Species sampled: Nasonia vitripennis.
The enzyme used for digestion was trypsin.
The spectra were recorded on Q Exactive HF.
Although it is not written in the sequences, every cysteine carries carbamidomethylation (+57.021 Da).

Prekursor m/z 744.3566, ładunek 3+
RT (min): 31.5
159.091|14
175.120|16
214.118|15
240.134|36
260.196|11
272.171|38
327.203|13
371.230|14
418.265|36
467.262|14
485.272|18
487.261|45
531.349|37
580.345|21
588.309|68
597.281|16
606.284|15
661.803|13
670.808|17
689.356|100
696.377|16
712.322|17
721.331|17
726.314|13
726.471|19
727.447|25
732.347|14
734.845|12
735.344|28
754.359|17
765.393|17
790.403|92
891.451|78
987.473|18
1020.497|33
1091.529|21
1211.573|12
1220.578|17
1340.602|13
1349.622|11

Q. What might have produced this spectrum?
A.
* EKLTSHWEEAETTTTSQPR	secure

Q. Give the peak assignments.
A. 159.091: immonium W | 175.120: y1 | 240.134: b2-H2O | 272.171: y2 | 371.230: b3 | 487.261: y4 | 588.309: y5 | 597.281: b10-H2O 2+ | 606.284: b10 2+ | 661.803: b11-H2O 2+ | 670.808: b11 2+ | 689.356: y6 | 696.377: b6 | 712.322: b12-H2O 2+ | 721.331: b12 2+ | 790.403: y7 | 891.451: y8 | 987.473: y17 2+ | 1020.497: y9 | 1091.529: y10 | 1211.573: b10 | 1220.578: y11 | 1340.602: b11 | 1349.622: y12

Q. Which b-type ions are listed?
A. b3, b6, b10, b11 and b12.

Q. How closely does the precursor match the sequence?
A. The error is -1.0 ppm, given a calculated m/z of 744.3573.